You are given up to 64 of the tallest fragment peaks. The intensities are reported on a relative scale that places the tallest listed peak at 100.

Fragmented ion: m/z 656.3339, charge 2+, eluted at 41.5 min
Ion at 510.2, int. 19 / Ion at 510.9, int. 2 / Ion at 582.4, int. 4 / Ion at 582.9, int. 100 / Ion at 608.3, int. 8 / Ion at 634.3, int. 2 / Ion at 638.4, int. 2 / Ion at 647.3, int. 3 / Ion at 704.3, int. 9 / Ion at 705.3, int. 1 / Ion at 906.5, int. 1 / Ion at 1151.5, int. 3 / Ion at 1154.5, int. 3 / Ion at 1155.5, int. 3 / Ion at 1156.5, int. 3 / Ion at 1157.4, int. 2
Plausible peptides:
- [TMTpro]-TSDGGQTWR - probable
PTMs: a TMTpro tag on the N-terminus; Elemental formula: C49[13C]7H87N15[15N]2O19; Calculated mass: 1310.6540 Da; Explained intensity: 12%; Bond coverage: 2 of 8; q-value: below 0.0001; From protein: Putative oxidoreductase (Putative secreted protein) (KY5_7082, A0A291QJV4); Organism: Streptomyces formicae
Fragment ions: b3 at 608.3 | y6 at 704.3 | y6 iso1 at 705.3 | y8 at 906.5

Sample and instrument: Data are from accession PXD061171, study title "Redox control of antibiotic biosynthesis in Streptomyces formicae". Origin (species): Streptomyces formicae. Sample conditions: material: whole-cell biomass; medium: SFM agar; time: 5 days growth. For digestion, trypsin was used. MS instrument: Orbitrap Eclipse | fragmentation: CID. Fragment m/z values are accurate only to about 0.5.